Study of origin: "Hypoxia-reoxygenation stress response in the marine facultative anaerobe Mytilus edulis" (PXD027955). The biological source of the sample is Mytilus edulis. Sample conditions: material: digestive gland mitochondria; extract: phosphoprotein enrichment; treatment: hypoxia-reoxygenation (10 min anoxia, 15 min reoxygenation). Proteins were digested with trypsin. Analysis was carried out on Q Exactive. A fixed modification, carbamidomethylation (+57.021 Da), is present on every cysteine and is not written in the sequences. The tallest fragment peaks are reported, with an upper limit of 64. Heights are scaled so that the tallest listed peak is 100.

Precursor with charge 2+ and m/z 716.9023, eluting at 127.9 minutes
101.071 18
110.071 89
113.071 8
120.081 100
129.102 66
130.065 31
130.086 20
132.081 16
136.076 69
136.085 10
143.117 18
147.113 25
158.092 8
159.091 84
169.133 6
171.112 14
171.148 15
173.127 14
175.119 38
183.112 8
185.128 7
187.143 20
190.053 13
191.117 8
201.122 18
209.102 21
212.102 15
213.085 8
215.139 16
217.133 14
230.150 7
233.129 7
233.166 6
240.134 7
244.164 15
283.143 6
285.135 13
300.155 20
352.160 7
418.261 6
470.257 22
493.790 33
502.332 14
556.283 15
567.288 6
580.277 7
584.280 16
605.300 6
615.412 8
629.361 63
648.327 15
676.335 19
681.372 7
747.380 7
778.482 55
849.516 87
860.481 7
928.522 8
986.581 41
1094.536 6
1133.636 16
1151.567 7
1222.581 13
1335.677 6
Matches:
#1 ADIFHAYITLLR	very high
Modified residues: none | Molecular formula: C68H105N17O17 | Monoisotopic mass: 1431.7874 Da | Mass error: +1.8 ppm | Matched intensity: 50% | From protein: CAND1 (MEDL_44298, A0A8S3TDR3) | Residues: 391-402 | Observed mass: 1431.790 Da
Fragment annotation: 110.071 [imm H] | 120.081 [imm F] | 136.076 [imm Y] | 158.092 [y1-NH3] | 175.119 [y1] | 187.143 [internal IT-CO] | 209.102 [internal HA] | 215.139 [internal IT] | 285.135 [internal FH] | 300.155 [b3] | 493.790 [y8++] | 502.332 [y4] | 556.283 [a5] | 584.280 [b5] | 615.412 [y5] | 681.372 [y11++] | 778.482 [y6] | 849.516 [y7] | 986.581 [y8] | 1133.636 [y9]